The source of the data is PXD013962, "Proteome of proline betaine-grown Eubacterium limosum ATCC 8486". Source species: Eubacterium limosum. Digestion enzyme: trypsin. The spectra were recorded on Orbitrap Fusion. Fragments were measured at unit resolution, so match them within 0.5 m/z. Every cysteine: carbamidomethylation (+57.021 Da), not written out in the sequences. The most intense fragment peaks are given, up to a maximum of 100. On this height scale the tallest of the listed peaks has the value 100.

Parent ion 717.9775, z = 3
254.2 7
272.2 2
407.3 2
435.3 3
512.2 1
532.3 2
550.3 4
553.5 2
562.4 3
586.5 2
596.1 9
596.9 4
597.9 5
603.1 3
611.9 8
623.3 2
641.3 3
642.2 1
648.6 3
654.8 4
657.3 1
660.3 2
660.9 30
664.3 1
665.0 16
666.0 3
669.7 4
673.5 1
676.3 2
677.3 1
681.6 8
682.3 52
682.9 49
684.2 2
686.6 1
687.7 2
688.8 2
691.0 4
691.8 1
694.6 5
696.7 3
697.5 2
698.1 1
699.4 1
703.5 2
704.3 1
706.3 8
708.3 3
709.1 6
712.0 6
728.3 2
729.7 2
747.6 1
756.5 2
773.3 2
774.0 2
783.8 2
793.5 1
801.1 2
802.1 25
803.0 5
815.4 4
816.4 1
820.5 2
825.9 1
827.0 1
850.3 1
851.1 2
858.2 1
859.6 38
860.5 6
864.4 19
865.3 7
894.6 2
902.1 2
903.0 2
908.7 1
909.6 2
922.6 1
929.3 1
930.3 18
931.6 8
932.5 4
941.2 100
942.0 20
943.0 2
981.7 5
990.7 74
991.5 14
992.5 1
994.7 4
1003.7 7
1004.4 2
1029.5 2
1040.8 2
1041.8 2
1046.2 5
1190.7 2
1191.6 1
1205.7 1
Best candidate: ATVYDGSYHEVDSSEM[+15.9949]AFK (0.99)
PTMs: oxidation on M16
Share of listed intensity explained: 41%
Bond coverage: 8 of 18
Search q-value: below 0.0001
Protein: Elongation factor G (fusA, A0AAC9QT44)
Taxon: Eubacterium limosum
Neutral mass: 2150.911 Da
Residues whose order the peaks leave open: A1-T2, G6-E10, E15-K19
Annotation: 254.2 [b_3-H2O], 435.3 [b_4], 550.3 [b_5], 562.4 [b_10(2+)], 611.9 [b_11(2+)], 641.3 [y_5], 642.2 [y_5 M+1], 802.1 [y_14(2+)], 815.4 [y_7], 816.4 [y_7 M+1], 859.6 [y_15(2+)], 930.3 [y_8], 941.2 [y_16(2+)], 990.7 [y_17(2+)], 1029.5 [y_9]